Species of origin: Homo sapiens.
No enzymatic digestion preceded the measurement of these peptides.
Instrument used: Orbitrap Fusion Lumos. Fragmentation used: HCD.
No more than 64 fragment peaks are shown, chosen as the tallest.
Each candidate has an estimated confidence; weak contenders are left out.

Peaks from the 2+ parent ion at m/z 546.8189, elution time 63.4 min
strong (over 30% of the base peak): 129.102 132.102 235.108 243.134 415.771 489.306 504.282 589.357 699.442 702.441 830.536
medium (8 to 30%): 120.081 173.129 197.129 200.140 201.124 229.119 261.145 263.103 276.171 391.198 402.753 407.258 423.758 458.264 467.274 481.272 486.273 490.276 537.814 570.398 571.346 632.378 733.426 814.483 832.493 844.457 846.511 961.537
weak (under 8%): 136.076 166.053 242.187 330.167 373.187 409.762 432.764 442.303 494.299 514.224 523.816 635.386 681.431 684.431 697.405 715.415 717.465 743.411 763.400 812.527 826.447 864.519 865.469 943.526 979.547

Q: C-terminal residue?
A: That is leucine or isoleucine (L/I).

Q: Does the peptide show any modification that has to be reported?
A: The answer is no.

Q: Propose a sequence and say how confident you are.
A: DFKIKTVEL
Confidence in the match: 0.99

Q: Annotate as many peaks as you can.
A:
ion	m/z
y1	132.102
y2	261.145
y5	589.357
y6	702.441
y7	830.536
y7 2+	415.771
y8 2+	489.306
b2	263.103
b3	391.198
b4	504.282
b5	632.378
b6	733.426
b7	832.493
b8	961.537
b8 2+	481.272
y2-H2O	243.134
y5-H2O	571.346
y6-H2O	684.431
y7-H2O	812.527
y7-NH3 2+	407.258
b3-H2O	373.187
b4-H2O	486.273
b6-H2O	715.415
b7-H2O	814.483
b8-H2O	943.526
a2	235.108
p-H2O 2+	537.814
internal-TV-CO	173.129
internal-TV	201.124
internal-VE	229.119
internal-KI	242.187
internal-FK	276.171
internal-TVE	330.167
internal-IKTV	442.303
internal-KTVE	458.264
imm F	120.081